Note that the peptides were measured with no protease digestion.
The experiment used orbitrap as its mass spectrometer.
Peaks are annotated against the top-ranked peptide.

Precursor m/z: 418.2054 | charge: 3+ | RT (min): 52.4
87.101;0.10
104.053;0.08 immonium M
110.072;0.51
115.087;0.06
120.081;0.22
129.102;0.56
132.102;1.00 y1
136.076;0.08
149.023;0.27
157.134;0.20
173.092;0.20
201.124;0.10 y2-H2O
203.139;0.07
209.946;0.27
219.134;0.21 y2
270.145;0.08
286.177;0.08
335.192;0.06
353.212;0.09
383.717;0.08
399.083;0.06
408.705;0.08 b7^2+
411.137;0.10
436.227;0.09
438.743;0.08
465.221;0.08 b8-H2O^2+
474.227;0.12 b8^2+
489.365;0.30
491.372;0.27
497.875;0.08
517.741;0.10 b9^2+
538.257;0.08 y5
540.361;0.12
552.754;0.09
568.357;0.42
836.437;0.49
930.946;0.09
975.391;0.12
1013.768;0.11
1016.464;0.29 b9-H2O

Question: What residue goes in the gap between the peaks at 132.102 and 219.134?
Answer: The match is serine (S): gap 87.032, residue mass 87.032.

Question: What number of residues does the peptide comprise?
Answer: Peptide length = 11 residues.

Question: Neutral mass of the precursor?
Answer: By the relation M = (m/z − 1.00728) × 3, M is 1251.594 Da.

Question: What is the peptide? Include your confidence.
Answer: KPSDRMTMSSL
Assignment confidence: 99%

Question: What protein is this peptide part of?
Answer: Myotubularin-related protein 5 (SBF1, O95248), residues 1112 to 1122.

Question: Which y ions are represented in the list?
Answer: y1, y2 and y5.

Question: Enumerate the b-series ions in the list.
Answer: b7, b8 and b9.

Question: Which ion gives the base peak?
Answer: The peak at m/z 132.102 belongs to y1, i.e. the last residue (L), charge 1+.